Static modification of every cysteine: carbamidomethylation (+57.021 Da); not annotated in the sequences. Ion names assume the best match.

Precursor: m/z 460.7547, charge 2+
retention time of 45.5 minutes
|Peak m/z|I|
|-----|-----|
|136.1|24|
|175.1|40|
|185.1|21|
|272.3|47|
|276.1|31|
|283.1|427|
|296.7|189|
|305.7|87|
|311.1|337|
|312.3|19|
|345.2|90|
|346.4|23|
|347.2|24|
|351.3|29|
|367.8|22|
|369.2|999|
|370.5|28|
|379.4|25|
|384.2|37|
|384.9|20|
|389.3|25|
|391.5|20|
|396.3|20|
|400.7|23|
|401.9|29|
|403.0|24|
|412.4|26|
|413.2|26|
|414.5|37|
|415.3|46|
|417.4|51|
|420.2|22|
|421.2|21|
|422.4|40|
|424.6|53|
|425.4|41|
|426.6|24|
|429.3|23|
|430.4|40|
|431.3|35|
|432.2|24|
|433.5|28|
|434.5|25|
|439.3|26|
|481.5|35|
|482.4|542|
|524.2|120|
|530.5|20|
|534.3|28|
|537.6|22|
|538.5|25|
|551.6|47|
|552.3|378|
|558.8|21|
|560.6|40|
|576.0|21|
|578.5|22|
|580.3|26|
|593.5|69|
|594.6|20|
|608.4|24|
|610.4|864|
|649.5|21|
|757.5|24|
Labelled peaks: y1 (175.1) | y2 (272.3) | y3 (369.2) | y4 (482.4) | y5 (610.4) | y5(2+) (305.7) | y6 (757.5) | b2 (311.1) | b4 (552.3) | b4-H2O (534.3) | a2 (283.1) | a4 (524.2)
First choice: YFQLPPR
Posterior probability: 0.99
Alternatives: none
Elemental formula: C45H65N11O10
Calculated monoisotopic mass: 919.4916 Da
Backbone bonds with an ion: 6 of 6
Observed mass: 919.495 Da

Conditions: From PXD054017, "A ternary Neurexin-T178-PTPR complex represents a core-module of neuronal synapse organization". The study's record names Mus musculus and Rattus norvegicus. Brain or neuron membrane fractions solubilized in CL-91, affinity-purified, run briefly on SDS-PAGE, lanes cut in two sections, in-gel trypsin digest; nanoLC C18, acetic acid/acetonitrile gradient, Orbitrap Elite (CID top10) or Q Exactive HF-X (HCD top25), positive mode. Peptides were generated by digestion with trypsin. Acquired with CID fragmentation. Expect fragment mass errors of up to 0.5 m/z.